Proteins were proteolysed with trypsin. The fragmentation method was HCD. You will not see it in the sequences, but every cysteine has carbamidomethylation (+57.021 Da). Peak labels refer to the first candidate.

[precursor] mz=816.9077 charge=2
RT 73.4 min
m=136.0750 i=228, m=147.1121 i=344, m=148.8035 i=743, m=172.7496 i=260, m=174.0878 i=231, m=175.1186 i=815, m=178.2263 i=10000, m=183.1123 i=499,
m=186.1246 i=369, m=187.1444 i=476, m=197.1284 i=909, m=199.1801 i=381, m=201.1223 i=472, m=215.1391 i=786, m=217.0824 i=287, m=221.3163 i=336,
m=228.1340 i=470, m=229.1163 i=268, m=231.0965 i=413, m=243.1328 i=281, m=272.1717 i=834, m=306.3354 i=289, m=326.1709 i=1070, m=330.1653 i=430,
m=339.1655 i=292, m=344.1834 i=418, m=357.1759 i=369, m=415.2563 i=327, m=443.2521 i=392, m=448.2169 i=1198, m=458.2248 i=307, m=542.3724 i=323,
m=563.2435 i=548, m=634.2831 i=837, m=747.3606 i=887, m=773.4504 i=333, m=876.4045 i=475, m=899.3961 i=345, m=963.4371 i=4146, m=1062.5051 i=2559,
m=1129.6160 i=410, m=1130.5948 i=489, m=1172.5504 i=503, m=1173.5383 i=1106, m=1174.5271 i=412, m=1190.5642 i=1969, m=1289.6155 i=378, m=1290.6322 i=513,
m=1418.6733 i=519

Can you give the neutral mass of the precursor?
1631.801 Da, calculated as (m/z − 1.00728) × 2.

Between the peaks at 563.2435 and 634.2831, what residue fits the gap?
That is a gap of 71.0396, so it matches alanine (A) (residue mass 71.0371).

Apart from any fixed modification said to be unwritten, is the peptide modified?
No modification to report.

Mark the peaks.
y1 175.1186, a2 187.1444, b2-H2O 197.1284, internal EV-CO 201.1223, b2 215.1391, internal SE 217.0824, internal VQ 228.1340, internal EV 229.1163, internal TE 231.0965, internal EL 243.1328, b3-H2O 326.1709, internal TEV 330.1653, internal EVQ-H2O 339.1655, b3 344.1834, internal EVQ 357.1759, a4 415.2563, b4 443.2521, y4 448.2169, internal TEVQ 458.2248, y5 563.2435, y6 634.2831, y7 747.3606, y8 876.4045, y9 963.4371, y10 1062.5051, y11-H2O 1172.5504, y11-NH3 1173.5383, y11 1190.5642, y12 1289.6155, y13 1418.6733

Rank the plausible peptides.
ITEVQVSELADASDR
Estimated probability: 99%

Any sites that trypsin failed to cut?
There are none.

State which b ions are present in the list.
b2, b3 and b4.

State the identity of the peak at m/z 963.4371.
Peak m/z 963.4371 -> y9: the last 9 residues (SELADASDR), charge 1+.